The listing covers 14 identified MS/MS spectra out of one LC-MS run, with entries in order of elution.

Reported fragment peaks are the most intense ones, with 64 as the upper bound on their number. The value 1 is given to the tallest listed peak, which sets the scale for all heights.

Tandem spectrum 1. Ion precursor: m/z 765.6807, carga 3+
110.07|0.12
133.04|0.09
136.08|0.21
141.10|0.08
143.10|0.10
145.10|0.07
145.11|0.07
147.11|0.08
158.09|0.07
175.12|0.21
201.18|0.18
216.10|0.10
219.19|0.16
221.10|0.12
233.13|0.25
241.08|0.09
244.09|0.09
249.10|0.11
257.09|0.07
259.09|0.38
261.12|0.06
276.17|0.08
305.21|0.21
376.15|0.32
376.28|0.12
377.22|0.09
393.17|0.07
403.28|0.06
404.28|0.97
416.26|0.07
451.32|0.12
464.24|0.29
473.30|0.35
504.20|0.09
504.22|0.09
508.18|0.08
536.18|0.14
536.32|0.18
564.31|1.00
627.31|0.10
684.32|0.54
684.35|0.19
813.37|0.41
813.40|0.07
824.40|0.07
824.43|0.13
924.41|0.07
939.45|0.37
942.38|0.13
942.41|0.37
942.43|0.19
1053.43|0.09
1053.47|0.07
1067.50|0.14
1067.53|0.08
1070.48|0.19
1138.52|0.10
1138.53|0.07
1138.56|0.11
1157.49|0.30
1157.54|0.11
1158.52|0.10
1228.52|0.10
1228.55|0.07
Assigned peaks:
y1 +R 175.12
y2 +T 276.17
y3 +T 377.22
y4 +S 464.24
y5 +Y 627.31
y6 +G 684.32
y7 +E 813.37
y8 +E 942.41
y9 +Q 1070.48
y10 +S 1157.49
y11 +A 1228.55
b1 +(+304.21)-V 404.28
b2 +C(+57.02) 564.31
b4 +PY 824.43
b5 +D 939.45
b6 +Q 1067.50
b7 +A 1138.56
y1-NH3 158.09
y8-H2O 924.41
y9-NH3 1053.43
a1 376.28
a2 536.32
internal-SQ 216.10
internal-PY-CO 233.13
internal-EE-H2O 241.08
internal-DQ 244.09
internal-EE 259.09
internal-PY 261.12
internal-PYD 376.15
internal-C(+57.02)PYD 536.18
immonium C(cam) 133.04
immonium Y 136.08
whole tag 305.21
Peptide: (+304.21)-VC(+57.02)PYDQASQEEGYSTTR (99%)
Mass error: -9.8 ppm

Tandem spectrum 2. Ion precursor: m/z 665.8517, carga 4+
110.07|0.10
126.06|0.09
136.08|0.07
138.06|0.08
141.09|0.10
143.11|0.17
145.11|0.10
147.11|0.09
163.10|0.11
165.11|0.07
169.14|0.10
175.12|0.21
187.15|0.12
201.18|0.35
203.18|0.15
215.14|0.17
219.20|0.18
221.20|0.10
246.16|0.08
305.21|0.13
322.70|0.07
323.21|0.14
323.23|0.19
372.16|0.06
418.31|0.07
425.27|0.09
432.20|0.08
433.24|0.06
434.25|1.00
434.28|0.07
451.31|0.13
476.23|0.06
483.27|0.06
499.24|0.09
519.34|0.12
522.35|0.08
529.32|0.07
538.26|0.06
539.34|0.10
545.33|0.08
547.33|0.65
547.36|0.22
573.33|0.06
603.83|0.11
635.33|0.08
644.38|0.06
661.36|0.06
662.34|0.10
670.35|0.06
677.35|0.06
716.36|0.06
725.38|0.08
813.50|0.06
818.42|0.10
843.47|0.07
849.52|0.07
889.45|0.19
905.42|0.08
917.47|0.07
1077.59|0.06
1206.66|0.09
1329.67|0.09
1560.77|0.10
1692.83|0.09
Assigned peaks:
y1 +R 175.12
y4 +NQK(+304.21) 849.52
y7 +ELD 1206.66
y7++ 603.83
y8++ +D 661.36
y9++ +Q 725.38
y11 +DQ 1692.83
b1 +(+304.21)-E 434.25
b2 +I 547.33
b3 +P 644.38
y10-NH3 1560.77
b2-H2O 529.32
a2 519.34
whole tag 305.21
Peptide: (+304.21)-EIPPVQDQQDELDNQK(+304.21)R (99%)
Mass error: -9.4 ppm | Taxon: Arachis hypogaea

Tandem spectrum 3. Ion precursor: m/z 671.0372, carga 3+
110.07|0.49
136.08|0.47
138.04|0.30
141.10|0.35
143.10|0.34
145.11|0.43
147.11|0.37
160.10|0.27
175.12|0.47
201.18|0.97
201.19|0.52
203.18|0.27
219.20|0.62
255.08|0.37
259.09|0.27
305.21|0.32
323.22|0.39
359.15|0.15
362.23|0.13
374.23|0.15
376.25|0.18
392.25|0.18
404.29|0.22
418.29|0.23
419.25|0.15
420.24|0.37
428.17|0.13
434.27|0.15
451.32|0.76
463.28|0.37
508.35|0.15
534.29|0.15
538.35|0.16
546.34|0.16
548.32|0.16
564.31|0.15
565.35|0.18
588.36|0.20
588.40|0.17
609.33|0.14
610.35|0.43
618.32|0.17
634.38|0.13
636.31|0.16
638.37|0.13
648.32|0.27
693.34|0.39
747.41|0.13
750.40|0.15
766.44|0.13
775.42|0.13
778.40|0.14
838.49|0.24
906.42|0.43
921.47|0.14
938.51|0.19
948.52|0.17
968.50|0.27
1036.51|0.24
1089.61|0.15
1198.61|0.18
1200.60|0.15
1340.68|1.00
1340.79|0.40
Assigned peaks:
y1 +K(+304.21) 451.32
b1 +(+304.21)-S 392.25
b2 +A 463.28
b3 +F 610.35
b6 +TQE 968.50
immonium H 110.07
whole tag 305.21
Peptide: (+304.21)-SAFTQEVAVWHK(+304.21) (90%)
Mass error: -12.4 ppm

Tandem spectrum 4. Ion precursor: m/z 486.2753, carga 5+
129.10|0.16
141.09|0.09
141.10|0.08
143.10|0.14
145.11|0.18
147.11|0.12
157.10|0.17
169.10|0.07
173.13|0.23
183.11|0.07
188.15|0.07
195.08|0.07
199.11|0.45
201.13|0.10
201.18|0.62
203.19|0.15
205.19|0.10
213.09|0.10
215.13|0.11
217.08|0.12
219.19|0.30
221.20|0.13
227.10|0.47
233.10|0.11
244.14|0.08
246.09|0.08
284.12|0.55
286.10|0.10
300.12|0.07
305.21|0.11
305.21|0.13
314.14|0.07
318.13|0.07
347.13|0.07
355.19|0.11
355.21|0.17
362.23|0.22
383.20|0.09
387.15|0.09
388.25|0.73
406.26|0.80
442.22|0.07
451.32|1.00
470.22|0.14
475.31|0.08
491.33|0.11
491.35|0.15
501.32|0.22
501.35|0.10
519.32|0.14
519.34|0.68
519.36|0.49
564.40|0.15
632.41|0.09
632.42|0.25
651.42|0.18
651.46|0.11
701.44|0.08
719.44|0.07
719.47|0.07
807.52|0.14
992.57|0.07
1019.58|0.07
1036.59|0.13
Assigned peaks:
y1 +K(+304.21) 451.32
y2 +I 564.40
y5 +GVS 807.52
b1 +(+304.21)-T 406.26
b2 +I 519.34
b3 +L 632.42
b4 +S 719.47
b7 +SET 1036.59
b4-H2O 701.44
a2 491.35
internal-PEG 284.12
internal-PEGVS 470.22
whole tag 305.21
Peptide: (+304.21)-TILSSETMNIPEGVSIK(+304.21) (99%)
Mass error: -6.2 ppm

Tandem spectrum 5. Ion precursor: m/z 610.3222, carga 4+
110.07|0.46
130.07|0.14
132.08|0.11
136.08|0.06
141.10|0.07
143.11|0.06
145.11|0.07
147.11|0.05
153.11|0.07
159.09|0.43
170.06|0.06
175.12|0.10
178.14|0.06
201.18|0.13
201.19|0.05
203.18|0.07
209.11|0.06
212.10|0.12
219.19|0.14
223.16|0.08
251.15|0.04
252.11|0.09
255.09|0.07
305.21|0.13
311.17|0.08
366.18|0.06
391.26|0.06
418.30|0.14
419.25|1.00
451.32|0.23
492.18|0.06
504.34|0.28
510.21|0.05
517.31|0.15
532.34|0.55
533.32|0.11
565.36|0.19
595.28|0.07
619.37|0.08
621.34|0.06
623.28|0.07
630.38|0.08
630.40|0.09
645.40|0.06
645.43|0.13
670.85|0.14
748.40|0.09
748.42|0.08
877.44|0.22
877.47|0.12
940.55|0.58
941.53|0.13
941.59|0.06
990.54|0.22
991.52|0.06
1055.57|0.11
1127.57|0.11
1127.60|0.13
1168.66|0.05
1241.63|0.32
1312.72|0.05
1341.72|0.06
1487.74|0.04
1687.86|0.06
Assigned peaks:
y1 +K(+304.21) 451.32
y2 +N 565.36
b1 +(+304.21)-L 418.30
b3 +SN 619.37
b4 +E 748.42
b5 +E 877.44
b6 +L 990.54
b7 +H 1127.60
b8 +N 1241.63
b9++ +V 670.85
b10 +F 1487.74
b12 +AE 1687.86
immonium H 110.07
immonium W 159.09
whole tag 305.21
Peptide: (+304.21)-LSNEELHNVFAEWNK(+304.21) (98%)
Mass error: -10.4 ppm | Taxon: Arachis hypogaea

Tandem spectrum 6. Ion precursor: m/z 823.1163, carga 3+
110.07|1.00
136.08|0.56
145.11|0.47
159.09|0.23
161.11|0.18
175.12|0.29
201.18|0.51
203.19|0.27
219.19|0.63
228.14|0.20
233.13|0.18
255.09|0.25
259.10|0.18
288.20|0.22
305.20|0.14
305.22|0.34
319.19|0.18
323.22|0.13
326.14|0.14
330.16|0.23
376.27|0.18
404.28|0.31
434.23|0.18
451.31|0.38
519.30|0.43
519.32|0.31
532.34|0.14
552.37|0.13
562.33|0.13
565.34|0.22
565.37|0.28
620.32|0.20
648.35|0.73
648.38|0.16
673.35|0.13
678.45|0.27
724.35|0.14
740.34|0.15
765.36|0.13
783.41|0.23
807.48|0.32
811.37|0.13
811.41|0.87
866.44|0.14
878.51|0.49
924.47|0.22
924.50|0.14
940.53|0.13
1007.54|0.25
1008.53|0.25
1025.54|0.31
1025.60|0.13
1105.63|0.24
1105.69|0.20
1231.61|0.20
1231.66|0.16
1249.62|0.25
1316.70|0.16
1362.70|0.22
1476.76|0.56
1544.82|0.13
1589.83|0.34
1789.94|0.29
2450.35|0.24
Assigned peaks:
y1 +K(+304.21) 451.31
y2 +N 565.37
y3 +I 678.45
y4 +E 807.48
y5 +A 878.51
y7 +NL 1105.63
b1 +(+304.21)-V 404.28
b2 +D 519.30
b3 +E 648.35
b4 +Y 811.41
b5 +I 924.50
b6 +T 1025.54
b8 +HS 1249.62
b9 +L 1362.70
b10 +N 1476.76
b11 +L 1589.83
b13 +AE 1789.94
b6-H2O 1007.54
b8-H2O 1231.61
internal-THS 326.14
immonium H 110.07
immonium Y 136.08
Peptide: (+304.21)-VDEYITHSLNLAEINK(+304.21) (99%)
Mass error: -12.5 ppm | Taxon: Arachis hypogaea

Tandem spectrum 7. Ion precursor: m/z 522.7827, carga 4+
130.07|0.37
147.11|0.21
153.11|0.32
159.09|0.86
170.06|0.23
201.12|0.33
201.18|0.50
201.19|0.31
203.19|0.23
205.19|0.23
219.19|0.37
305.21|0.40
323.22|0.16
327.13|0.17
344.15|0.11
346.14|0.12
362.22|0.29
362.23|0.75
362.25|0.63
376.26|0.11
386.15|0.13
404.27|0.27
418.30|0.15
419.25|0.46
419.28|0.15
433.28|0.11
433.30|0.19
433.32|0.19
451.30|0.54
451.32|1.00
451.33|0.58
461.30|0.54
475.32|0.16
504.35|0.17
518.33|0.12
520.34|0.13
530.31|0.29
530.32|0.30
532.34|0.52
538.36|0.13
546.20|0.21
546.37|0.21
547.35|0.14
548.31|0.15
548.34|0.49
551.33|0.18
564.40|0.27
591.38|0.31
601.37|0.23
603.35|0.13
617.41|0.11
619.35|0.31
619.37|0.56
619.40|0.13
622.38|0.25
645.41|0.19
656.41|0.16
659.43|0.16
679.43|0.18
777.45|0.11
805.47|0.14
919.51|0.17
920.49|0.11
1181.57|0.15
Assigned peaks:
y1 +K(+304.21) 451.32
y2 +L 564.40
y3 +D 679.43
b1 +(+304.21)-G 362.23
b2 +V 461.30
b3 +S 548.34
b4 +A 619.37
b6 +WN 919.51
b8 +FD 1181.57
b3-H2O 530.32
b4-H2O 601.37
a2 433.30
a3 520.34
a4 591.38
immonium W 159.09
whole tag 305.21
Peptide: (+304.21)-GVSAWNFDLDDLK(+304.21) (99%)
Mass error: -6.3 ppm

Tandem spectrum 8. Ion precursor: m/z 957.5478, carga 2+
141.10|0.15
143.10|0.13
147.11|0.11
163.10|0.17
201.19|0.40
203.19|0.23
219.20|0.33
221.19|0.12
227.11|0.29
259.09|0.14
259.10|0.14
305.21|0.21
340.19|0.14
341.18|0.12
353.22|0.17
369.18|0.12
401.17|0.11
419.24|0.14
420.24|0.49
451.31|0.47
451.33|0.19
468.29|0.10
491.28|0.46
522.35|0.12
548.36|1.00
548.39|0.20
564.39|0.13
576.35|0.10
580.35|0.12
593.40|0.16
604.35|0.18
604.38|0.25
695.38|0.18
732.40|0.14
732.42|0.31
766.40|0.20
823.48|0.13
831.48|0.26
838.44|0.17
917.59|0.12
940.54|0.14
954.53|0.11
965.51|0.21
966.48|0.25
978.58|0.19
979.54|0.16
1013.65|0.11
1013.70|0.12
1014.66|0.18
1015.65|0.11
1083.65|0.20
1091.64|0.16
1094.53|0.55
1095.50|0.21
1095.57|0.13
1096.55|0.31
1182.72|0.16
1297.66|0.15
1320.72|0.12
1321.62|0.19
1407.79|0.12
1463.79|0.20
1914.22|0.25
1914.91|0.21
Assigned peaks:
y1 +K(+304.21) 451.31
y2 +A 522.35
y3 +A 593.40
y5 +TE 823.48
y7 +FL 1083.65
y8 +V 1182.72
b1 +(+304.21)-D 420.24
b2 +A 491.28
b3 +I 604.35
b4 +Q 732.42
b5 +V 831.48
b6 +F 978.58
b7 +L 1091.64
b11 1463.79
Peptide: (+304.21)-DAIQVFLTEAAK(+304.21) (99%)
Mass error: -14.2 ppm

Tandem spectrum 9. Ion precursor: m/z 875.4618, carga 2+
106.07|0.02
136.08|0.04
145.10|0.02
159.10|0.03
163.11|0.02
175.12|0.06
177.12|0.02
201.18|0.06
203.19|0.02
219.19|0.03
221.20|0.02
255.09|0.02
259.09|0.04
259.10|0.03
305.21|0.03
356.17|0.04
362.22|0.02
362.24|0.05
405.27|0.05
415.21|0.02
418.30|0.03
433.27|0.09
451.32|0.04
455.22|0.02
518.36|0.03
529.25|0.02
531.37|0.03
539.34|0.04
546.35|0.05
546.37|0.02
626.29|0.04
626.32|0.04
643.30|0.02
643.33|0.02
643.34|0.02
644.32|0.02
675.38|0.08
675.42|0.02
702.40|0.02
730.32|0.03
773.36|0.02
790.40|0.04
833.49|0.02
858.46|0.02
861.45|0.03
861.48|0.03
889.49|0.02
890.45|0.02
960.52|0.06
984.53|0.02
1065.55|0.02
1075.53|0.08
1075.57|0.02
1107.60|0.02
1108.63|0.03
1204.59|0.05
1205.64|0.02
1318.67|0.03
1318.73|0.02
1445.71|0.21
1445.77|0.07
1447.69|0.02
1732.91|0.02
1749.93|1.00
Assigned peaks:
y1 +R 175.12
y5 643.33
y6 +F 790.40
y7 +V 889.49
y8 +W 1075.53
y9 +E 1204.59
b1 +(+304.21)-G 362.24
b2 +A 433.27
b3 +L 546.35
b4 +E 675.38
b5 +W 861.48
b7 +VF 1107.60
b9 +PN 1318.73
y3-NH3 415.21
y4-NH3 529.25
y5-NH3 626.29
y6-NH3 773.36
a2 405.27
a3 518.36
a5 833.49
p 1749.93
whole tag 305.21
Peptide: (+304.21)-GALEWVFPNWAR (99%)
Mass error: -12.3 ppm

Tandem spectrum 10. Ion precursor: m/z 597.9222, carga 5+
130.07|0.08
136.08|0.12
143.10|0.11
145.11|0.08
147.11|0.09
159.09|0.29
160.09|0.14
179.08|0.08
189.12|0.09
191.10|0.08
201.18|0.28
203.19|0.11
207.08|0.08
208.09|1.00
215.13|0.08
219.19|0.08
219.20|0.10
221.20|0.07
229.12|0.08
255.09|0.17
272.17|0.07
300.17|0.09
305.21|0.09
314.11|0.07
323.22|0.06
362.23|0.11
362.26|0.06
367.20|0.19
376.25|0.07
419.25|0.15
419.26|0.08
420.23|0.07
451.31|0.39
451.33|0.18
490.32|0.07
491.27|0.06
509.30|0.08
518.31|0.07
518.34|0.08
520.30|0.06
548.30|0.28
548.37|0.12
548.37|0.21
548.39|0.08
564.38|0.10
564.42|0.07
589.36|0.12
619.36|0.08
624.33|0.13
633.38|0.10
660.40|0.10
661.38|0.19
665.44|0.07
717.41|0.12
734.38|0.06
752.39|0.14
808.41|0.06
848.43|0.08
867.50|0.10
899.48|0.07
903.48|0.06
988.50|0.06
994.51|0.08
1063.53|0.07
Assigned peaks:
y1 +K(+304.21) 451.31
y2 +P 548.37
b1 +(+304.21)-N 419.26
b2 +V 518.31
b3 +A 589.36
b4 +A 660.40
b5 +G 717.41
b9 1063.53
b8-H2O 988.50
a2 490.32
immonium Y 136.08
whole tag 305.21
Peptide: (+304.21)-NVAAGMTGGLAYILDEDDTLIPK(+304.21) (90%)
Mass error: -8.2 ppm

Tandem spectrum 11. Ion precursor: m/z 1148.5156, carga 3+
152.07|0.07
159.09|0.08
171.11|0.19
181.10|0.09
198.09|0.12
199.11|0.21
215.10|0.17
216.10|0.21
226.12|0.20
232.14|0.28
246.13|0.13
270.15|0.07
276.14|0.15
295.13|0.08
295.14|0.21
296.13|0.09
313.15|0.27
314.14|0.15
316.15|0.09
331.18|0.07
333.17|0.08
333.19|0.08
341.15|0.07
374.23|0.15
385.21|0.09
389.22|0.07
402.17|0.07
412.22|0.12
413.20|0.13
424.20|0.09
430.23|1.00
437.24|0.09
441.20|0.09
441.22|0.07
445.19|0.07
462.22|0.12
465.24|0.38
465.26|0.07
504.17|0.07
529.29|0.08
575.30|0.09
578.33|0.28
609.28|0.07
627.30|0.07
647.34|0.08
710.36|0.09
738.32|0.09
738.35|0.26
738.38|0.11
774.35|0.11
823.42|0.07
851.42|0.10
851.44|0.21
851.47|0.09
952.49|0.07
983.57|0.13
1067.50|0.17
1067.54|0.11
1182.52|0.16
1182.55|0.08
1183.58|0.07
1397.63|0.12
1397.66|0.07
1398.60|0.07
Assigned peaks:
y3 +TNV 333.17
y4 +P 430.23
y5 +V 529.29
b1 +(+304.21)-C(+57.02) 465.24
b2 +I 578.33
b3 +C(+57.02) 738.35
b4 +I 851.44
b5 +T 952.49
b6 +D 1067.50
b7 +D 1182.55
b9 +SQ 1397.63
y2-NH3 215.10
y3-NH3 316.15
y4-H2O 412.22
y4-NH3 413.20
a1 437.24
a3 710.36
internal-SQ-H2O 198.09
internal-SQ 216.10
internal-PQ 226.12
internal-PQS 313.15
internal-FQL 389.22
internal-SQW 402.17
internal-PQSQ 441.20
internal-ITDD 445.19
internal-PQSQWF 774.35
immonium W 159.09
Peptide: (+304.21)-C(+57.02)IC(+57.02)ITDDSQC(+57.02)LDDPQSQWFQLVPTNV (90%)
Mass error: -15.6 ppm

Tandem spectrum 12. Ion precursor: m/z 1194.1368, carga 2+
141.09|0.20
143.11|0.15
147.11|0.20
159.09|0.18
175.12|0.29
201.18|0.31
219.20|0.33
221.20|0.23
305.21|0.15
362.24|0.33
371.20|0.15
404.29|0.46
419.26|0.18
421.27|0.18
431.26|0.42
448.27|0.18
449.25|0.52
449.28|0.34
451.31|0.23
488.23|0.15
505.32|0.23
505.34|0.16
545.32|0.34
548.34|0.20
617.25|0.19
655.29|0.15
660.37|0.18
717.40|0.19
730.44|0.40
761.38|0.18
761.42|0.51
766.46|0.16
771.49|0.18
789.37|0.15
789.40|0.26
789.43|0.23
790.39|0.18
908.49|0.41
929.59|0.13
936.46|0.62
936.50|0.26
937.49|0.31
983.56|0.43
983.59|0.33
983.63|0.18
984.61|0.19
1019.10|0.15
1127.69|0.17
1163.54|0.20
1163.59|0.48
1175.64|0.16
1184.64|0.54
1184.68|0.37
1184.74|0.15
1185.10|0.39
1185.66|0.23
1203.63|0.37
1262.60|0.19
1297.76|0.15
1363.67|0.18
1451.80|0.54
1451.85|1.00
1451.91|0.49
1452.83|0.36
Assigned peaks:
y1 +R 175.12
y4 +WLA 545.32
y6 +LL 771.49
y11 1184.68
y12 +I 1297.76
y14 +PG 1451.85
b1 +(+304.21)-G 362.24
b4 +SPN 660.37
b5 +E 789.40
b6 +F 936.46
b9 +PGI 1203.63
b2-H2O 431.26
a2 421.27
a9 1175.64
p-NH3++ 1185.66
immonium W 159.09
Peptide: (+304.21)-GSPNEFPGIGPTSALLWLAR (90%)
Mass error: -15.1 ppm | Taxon: Arachis hypogaea

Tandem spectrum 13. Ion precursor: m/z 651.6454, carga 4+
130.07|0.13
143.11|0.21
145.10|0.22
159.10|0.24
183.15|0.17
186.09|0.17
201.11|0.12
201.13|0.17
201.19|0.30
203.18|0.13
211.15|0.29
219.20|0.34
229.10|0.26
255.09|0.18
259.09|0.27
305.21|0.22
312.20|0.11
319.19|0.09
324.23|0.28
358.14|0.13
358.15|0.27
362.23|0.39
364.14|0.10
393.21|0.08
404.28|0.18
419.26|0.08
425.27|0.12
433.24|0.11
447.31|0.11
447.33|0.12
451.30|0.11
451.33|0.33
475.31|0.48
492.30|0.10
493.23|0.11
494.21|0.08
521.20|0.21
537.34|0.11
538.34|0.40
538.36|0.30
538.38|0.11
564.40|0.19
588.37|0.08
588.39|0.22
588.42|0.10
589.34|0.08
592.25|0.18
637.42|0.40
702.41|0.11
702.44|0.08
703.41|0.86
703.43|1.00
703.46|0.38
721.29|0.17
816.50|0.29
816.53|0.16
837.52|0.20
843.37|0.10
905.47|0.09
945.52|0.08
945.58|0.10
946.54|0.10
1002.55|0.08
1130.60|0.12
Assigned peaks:
y1 +K(+304.21) 451.33
y2 +S 538.36
y3 +V 637.42
y5 +SL 837.52
b1 +(+304.21)-G 362.23
b2 +L 475.31
b3 +L 588.39
b4 +D 703.43
internal-LTPI 425.27
Peptide: (+304.21)-GLLDLEGQLTPILVSLVSK(+304.21) (90%)
Mass error: -9.4 ppm

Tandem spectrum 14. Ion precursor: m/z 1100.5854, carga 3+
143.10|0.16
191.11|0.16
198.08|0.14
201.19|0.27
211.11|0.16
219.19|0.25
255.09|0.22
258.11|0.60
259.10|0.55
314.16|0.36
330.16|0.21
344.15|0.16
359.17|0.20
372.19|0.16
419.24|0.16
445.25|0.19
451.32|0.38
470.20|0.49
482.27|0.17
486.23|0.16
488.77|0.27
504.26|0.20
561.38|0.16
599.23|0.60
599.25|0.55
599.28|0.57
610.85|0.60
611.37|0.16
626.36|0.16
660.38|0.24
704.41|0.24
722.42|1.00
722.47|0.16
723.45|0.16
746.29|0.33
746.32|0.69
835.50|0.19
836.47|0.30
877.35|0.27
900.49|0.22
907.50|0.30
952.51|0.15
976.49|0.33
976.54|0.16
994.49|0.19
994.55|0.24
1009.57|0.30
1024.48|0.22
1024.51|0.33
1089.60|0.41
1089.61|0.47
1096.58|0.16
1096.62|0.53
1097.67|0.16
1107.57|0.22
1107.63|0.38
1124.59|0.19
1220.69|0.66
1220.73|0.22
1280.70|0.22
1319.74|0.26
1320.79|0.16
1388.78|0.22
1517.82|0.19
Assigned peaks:
y1 +K(+304.21) 451.32
y7 1009.57
y10 +GVD 1280.70
b5 836.47
b6 +A 907.50
b7 +S 994.55
b8 +L 1107.63
b9 +I 1220.69
y4-H2O 704.41
y8-NH3 1107.57
b7-H2O 976.54
b8-H2O 1089.61
b11-H2O 1388.78
b12-H2O 1517.82
internal-LES 330.16
Peptide: (+304.21)-TLESTASLIVSEIEEIGVDSSIPSSK(+304.21) (90%)
Mass error: -15.5 ppm

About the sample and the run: The sample derives from Arachis hypogaea. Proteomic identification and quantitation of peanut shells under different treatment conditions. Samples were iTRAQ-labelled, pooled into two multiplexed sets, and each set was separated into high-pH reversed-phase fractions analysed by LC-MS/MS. Conditions of this sample: run type: fraction series; material: shell; extract: high-pH reversed-phase peptide fraction; itraq channels: mixed treatment conditions. Digestion enzyme: trypsin. Measurements were performed with TripleTOF 5600 as the instrument.